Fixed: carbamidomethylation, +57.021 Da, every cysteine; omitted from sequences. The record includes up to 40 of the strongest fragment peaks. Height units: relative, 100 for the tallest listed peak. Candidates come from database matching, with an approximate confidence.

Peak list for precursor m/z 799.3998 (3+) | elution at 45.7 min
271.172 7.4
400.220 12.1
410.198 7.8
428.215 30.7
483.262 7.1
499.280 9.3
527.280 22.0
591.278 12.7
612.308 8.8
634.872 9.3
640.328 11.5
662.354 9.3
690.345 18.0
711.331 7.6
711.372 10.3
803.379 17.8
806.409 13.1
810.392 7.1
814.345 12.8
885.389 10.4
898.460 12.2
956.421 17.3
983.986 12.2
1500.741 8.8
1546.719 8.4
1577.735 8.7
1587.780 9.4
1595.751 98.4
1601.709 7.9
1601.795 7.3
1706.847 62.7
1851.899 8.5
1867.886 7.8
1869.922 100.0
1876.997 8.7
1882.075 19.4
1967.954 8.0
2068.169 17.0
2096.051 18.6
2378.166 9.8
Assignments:
483.26  y5+
612.31  y6+
1706.85  y16+
1869.92  y17+
428.22  b5+
527.28  b6+
690.35  b7+
1851.90  y17-H2O+
410.20  b5-H2O+
1967.95  b19-NH3+
400.22  a5+
662.35  a7+
Best hit: AGGLEVYPVEDAAQVVWEAAHGK
Estimated confidence: 60%
Precursor neutral mass: 2395.178 Da

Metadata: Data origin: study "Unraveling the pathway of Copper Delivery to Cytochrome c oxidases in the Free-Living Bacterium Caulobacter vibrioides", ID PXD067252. Source organism: Caulobacter vibrioides NA1000. Experimental condition: strain: NA1000; material: whole cells. Digestion enzyme: trypsin. Which instrument? timsTOF Pro.